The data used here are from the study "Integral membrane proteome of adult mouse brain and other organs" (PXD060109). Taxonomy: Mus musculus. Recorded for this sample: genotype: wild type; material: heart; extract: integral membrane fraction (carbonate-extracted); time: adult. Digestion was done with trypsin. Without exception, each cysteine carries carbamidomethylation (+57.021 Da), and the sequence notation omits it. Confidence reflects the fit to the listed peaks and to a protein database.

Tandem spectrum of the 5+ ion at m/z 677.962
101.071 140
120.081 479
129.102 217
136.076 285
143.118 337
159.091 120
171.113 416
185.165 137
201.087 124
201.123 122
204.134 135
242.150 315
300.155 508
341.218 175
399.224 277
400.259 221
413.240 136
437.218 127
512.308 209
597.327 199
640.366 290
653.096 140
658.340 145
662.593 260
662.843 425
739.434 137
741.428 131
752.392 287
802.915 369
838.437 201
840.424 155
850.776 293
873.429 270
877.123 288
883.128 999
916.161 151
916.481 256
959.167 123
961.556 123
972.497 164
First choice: VAEVLQVPPMRVYEVATFYTMYNRKPVGK (99%)
Modified residues: none; Share of listed intensity explained: 70%; Backbone bonds with an ion: 14 of 28; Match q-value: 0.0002; Protein: NADH dehydrogenase [ubiquinone] flavoprotein 2, mitochondrial (Ndufv2, Q9D6J6)
Ion assignments:
- 204.134: y2
- 400.259: y4
- 961.556: y8
- 597.327: y10^2+
- 752.392: y12^2+
- 802.915: y13^2+
- 838.437: y14^2+
- 850.776: y21^3+
- 883.128: y22^3+
- 171.113: b2
- 300.155: b3
- 399.224: b4
- 512.308: b5
- 640.366: b6
- 739.434: b7
- 129.102: y1-H2O
- 143.118: a2
- 201.087: internal AE
- 242.150: internal LQ
- 341.218: internal VLQ
- 413.240: internal AEVL
- 101.071: imm. Q
- 120.081: imm. F
- 136.076: imm. Y